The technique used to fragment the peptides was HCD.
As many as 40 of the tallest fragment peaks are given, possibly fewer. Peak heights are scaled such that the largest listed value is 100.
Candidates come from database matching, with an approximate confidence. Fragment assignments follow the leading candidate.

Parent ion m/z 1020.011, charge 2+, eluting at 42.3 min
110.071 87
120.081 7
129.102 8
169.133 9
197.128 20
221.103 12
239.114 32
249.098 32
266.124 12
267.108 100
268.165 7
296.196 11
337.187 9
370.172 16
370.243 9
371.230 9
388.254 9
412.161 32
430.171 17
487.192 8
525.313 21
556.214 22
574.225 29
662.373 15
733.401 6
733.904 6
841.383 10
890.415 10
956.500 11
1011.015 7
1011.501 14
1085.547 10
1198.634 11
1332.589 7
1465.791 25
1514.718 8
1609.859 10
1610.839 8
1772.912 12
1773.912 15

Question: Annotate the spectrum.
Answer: 110.071 (imm(H)), 120.081 (imm(F)), 129.102 (y1-18), 239.114 (a2), 249.098 (b2-18), 266.124 (internal HQ), 267.108 (b2), 268.165 (internal PGI), 370.243 (y3-18), 371.230 (y3-17), 388.254 (y3), 412.161 (b3-18), 430.171 (b3), 487.192 (b4), 525.313 (y4), 556.214 (b5-18), 574.225 (b5), 662.373 (y5), 733.401 (y12^2+), 733.904 (y12^2+ M+1), 841.383 (b8), 890.415 (b15^2+), 956.500 (y7), 1011.501 (p-17^2+), 1085.547 (y8), 1198.634 (y9), 1465.791 (y12), 1609.859 (y14), 1772.912 (y15), 1773.912 (y15 M+1)

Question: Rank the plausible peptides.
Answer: HEYGSPGILEFFHHQLK 99%

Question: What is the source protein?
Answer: Cytoplasmic FMR1-interacting protein 1 (CYFIP1, Q7L576), residues 965 to 981; it is shared, with other genes numbering 1.

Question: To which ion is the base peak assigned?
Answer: The identity of the m/z 267.108 peak is b2: the first 2 residues (HE), charge 1+.

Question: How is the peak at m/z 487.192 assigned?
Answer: The signal at m/z 487.192 is annotated b4: the first 4 residues (HEYG), charge 1+.

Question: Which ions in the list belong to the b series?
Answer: b2, b3, b4, b5, b8 and b15.